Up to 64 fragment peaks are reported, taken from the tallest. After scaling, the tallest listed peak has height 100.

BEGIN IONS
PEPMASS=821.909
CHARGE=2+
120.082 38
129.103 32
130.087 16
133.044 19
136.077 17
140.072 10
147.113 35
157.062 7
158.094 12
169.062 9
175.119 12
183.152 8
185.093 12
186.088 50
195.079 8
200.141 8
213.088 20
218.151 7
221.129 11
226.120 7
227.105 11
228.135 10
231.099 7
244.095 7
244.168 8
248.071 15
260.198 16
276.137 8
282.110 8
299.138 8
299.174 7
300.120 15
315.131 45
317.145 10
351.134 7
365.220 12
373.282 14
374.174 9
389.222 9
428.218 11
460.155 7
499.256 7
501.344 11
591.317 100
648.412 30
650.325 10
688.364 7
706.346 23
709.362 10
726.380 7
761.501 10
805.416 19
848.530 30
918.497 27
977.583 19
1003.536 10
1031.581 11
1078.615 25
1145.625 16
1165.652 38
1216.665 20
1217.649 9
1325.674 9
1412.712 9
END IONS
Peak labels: 147.113 = y1; 260.198 = y2; 373.282 = y3; 501.344 = y4; 648.412 = y5; 761.501 = y6; 848.530 = y7; 977.583 = y8; 1078.615 = y9; 1165.652 = y10; 1325.674 = y11; 1412.712 = y12; 231.099 = b2; 129.103 = y1-H2O; 130.087 = y1-NH3; 213.088 = b2-H2O; 300.120 = b3-H2O; 460.155 = b4-H2O; 389.222 = int IFQ; 120.082 = imm. F; 133.044 = imm. C(cam)
Hits:
* ETSC(cam)STESIFQLLK (0.99)
Modified residues: carbamidomethylation on C4; Formula: C70H115N17O26S; Matched intensity: 39%; Bond coverage: 12 of 13; Residues whose order the peaks leave open: E1-T2

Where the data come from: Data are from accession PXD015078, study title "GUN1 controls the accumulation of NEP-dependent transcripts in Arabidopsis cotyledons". Sample organism: Arabidopsis thaliana. The sample: strain: Col-0; genotype: wild type; material: seedlings (cotyledons); treatment: none (no lincomycin); time: 6 days after sowing; extract: soluble protein fraction. Proteins were subjected to digestion with trypsin. Instrument | Q Exactive.